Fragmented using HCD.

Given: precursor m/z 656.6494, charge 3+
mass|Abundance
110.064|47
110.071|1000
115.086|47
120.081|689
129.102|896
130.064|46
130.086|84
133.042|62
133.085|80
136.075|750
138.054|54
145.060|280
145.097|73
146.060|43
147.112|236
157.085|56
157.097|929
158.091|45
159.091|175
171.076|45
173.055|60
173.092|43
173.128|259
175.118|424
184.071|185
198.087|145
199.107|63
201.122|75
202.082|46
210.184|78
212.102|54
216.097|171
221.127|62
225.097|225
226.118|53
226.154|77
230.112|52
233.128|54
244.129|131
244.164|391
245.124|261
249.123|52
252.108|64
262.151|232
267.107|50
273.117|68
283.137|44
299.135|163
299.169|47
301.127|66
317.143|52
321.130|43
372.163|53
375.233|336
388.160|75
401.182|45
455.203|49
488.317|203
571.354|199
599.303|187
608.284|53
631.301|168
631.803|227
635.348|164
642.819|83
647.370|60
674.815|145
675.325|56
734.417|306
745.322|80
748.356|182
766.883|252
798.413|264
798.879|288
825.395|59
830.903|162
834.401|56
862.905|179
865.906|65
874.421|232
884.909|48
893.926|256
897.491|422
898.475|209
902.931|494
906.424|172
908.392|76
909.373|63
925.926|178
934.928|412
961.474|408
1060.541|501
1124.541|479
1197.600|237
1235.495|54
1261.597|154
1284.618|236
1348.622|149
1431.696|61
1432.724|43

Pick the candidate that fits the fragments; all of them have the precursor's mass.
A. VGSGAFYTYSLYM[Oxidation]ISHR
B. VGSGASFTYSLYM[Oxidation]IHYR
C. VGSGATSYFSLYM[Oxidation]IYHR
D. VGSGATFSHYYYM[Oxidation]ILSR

D (VGSGATFSHYYYM[Oxidation]ILSR). Series b and y, matched ions: 8 for A, 10 for B, 9 for C and 20 for D.

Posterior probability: 0.99
Annotation:
| m/z | ion |
|---|---|
| 175.118 | y1 |
| 262.151 | y2 |
| 375.233 | y3 |
| 488.317 | y4 |
| 635.348 | y5 |
| 798.413 | y6 |
| 961.474 | y7 |
| 1124.541 | y8 |
| 1261.597 | y9 |
| 631.301 | y9++ |
| 1348.622 | y10 |
| 674.815 | y10++ |
| 748.356 | y11++ |
| 798.879 | y12++ |
| 834.401 | y13++ |
| 862.905 | y14++ |
| 906.424 | y15++ |
| 934.928 | y16++ |
| 157.097 | b2 |
| 244.129 | b3 |
| 158.091 | y1-NH3 |
| 245.124 | y2-NH3 |
| 571.354 | y5-CH4SO |
| 734.417 | y6-CH4SO |
| 1060.541 | y8-CH4SO |
| 1197.600 | y9-CH4SO |
| 599.303 | y9-CH4SO++ |
| 642.819 | y10-CH4SO++ |
| 1431.696 | y11-CH4SO |
| 825.395 | y13-H2O++ |
| 830.903 | y14-CH4SO++ |
| 874.421 | y15-CH4SO++ |
| 902.931 | y16-CH4SO++ |
| 925.926 | y16-H2O++ |
| 226.118 | b3-H2O |
| 283.137 | b4-H2O |
| 129.102 | a2 |
| 145.060 | int. GS |
| 145.097 | int. AT-CO |
| 173.092 | int. AT |
| 173.128 | int. LS-CO |
| 184.071 | int. GSG-H2O |
| 198.087 | int. SGA-H2O |
| 201.122 | int. LS |
| 202.082 | int. GSG |
| 212.102 | int. GAT-H2O |
| 216.097 | int. SGA |
| 221.127 | int. TF-CO |
| 225.097 | int. SH |
| 230.112 | int. GAT |
| 249.123 | int. TF |
| 273.117 | int. GSGA |
| 301.127 | int. HY |
| 317.143 | int. SGAT |
| 372.163 | int. FSH |
| 388.160 | int. SHY |
| 110.071 | imm H |
| 120.081 | imm F |
| 136.075 | imm Y |
| 631.803 | y9++ isotope |